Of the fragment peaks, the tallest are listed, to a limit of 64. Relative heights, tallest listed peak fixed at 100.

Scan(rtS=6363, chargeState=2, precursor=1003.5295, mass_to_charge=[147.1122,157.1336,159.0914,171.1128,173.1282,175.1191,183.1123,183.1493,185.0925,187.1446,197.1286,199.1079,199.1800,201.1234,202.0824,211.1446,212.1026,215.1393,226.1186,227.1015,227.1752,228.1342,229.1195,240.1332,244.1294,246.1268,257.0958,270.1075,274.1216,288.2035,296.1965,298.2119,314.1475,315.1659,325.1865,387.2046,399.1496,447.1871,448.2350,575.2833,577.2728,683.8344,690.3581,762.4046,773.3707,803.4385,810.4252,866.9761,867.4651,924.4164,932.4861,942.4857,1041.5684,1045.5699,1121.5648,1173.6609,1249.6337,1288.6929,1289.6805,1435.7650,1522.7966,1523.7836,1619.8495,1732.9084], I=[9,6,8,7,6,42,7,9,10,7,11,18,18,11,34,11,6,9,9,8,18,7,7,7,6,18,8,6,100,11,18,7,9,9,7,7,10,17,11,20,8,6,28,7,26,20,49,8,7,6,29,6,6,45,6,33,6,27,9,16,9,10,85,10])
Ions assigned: 175.1191 y(1) +R; 288.2035 y(2) +I; 448.2350 y(3) +C[+57.0215]; 577.2728 y(4) +E; 690.3581 y(5) +L; 803.4385 y(6) +L; 932.4861 y(7) +E; 1045.5699 y(8) +L; 1173.6609 y(9) +K; 1288.6929 y(10) +D; 1435.7650 y(11) +F; 1522.7966 y(12) +S; 1619.8495 y(13) +P; 810.4252 y(13)^2; 1732.9084 y(14) +L; 866.9761 y(14)^2; 274.1216 b(2) +LC[+57.0215]; 387.2046 b(3) +L; 246.1268 a(2); 183.1493 LP-28 internal; 185.0925 PS internal; 199.1800 LL-28 internal; 211.1446 LP internal; 227.1752 LL internal; 244.1294 DK internal; 447.1871 PSFD internal; 575.2833 PSFDK internal
Possible identities:
1) LC[+57.0215]LPSFDKLELLEC[+57.0215]IR: 99%
Modifications: carbamidomethylation on C2 and carbamidomethylation on C14
Share of listed intensity explained: 66%
Cleavages seen: 14 of 15
Protein's organism: Homo sapiens
Measured neutral mass: 2005.044 Da
Order not shown by the fragments: L1-C2

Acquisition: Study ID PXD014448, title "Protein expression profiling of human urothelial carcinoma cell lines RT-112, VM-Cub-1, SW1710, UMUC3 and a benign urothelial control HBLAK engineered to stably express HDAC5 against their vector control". The origin of the sample is Homo sapiens. Experimental condition: strain: RT-112; material: cultured cells; genotype: empty vector control; health: urothelial carcinoma; medium: DMEM GlutaMAX with 10% fetal calf serum. Digestion: trypsin. Mass spectrometer: Q Exactive. Fragmentation method: HCD.